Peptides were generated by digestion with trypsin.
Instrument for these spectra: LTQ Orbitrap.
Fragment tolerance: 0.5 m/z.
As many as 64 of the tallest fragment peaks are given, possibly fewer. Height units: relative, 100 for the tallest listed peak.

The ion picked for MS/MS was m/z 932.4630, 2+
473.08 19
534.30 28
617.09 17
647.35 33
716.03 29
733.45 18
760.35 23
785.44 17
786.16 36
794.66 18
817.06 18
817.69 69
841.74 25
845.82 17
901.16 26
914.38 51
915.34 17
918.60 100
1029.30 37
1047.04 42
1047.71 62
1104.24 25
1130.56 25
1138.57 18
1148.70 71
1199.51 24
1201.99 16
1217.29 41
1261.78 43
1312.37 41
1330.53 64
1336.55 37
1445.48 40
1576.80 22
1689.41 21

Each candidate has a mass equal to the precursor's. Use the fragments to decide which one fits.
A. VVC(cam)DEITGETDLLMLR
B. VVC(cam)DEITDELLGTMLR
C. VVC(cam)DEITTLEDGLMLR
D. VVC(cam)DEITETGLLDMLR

Option D. Totals of matched b and y ions: 10 for A, 8 for B, 9 for C and 15 for D.

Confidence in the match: 99%
Ions assigned:
  534.30 y4
  647.35 y5
  760.35 y6
  817.69 y7
  918.60 y8
  1047.71 y9
  1148.70 y10
  1261.78 y11
  1330.53 b12
  1445.48 b13
  1576.80 b14
  1130.56 y10-H2O
  1199.51 b11-H2O